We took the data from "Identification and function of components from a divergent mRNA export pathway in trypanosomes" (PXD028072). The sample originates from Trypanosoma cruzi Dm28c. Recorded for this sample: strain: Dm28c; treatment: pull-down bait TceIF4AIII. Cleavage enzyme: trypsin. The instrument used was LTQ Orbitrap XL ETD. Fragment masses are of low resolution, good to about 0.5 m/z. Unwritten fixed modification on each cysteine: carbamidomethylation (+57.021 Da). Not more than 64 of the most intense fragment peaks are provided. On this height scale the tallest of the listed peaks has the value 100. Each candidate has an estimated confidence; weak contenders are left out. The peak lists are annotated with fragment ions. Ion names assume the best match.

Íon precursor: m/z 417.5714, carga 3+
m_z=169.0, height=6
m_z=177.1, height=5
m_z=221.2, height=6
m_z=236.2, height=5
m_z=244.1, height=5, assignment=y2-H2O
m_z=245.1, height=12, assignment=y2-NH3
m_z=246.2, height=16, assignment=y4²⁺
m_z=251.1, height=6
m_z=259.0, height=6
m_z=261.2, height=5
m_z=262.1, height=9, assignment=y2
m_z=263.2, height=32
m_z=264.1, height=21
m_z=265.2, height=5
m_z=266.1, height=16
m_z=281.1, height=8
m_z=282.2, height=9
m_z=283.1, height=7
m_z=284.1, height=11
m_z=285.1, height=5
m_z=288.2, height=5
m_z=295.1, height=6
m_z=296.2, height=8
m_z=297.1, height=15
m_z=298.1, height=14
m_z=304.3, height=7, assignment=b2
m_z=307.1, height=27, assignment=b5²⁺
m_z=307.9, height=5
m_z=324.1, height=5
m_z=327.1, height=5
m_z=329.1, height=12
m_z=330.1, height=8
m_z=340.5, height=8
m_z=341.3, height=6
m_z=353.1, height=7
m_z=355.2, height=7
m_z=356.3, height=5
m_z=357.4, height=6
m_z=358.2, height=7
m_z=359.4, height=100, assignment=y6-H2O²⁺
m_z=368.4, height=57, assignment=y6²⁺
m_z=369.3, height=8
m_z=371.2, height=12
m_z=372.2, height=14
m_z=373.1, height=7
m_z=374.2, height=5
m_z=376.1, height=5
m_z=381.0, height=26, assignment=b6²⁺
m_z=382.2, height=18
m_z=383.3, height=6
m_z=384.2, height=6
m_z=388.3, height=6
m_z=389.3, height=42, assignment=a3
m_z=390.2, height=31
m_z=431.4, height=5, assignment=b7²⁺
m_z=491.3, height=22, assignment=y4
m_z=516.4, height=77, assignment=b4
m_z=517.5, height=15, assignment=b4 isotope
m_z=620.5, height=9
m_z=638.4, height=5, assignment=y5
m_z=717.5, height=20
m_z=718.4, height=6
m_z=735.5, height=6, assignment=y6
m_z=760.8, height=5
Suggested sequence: RFIVPFTQSR, 99%
Mods: none | Formula: C58H91N17O14 | Calculated mass: 1249.6931 Da | Intensity explained: 49% | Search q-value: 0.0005 | Organism: Trypanosoma cruzi | Observed mass: 1249.692 Da